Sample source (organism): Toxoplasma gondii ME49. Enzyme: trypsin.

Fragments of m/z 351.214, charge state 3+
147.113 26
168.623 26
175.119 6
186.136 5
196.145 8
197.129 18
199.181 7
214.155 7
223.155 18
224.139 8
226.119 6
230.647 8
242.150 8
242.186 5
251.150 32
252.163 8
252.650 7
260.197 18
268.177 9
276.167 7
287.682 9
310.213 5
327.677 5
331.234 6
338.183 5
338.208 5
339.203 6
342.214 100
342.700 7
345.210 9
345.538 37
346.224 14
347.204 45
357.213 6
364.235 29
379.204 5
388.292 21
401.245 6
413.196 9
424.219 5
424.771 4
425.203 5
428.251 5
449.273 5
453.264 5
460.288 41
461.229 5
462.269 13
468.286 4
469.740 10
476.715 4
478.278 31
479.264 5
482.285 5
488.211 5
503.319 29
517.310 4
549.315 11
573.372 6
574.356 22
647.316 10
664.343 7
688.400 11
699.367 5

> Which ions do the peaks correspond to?
y1: 147.113
y2: 260.197
y3: 388.292
y4: 503.319
y4++: 252.163
y5: 574.356
y5++: 287.682
y6: 688.400
y7++: 401.245
b2: 251.150
b3: 364.235
b4: 478.278
b5: 549.315
b6: 664.343
b8++: 453.264
y2-H2O: 242.186
y3-NH3++: 186.136
y8-NH3++: 449.273
b3-H2O: 346.224
b6-NH3: 647.316
a2: 223.155
precursor-H2O+++: 345.210
precursor-NH3+++: 345.538
internal DKL: 357.213
internal ADKL: 428.251

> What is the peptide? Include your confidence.
HLINADKLK - 0.99

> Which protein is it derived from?
D-3-phosphoglycerate dehydrogenase (TGME49_239820, A0A125YMY9), residues 223 to 231.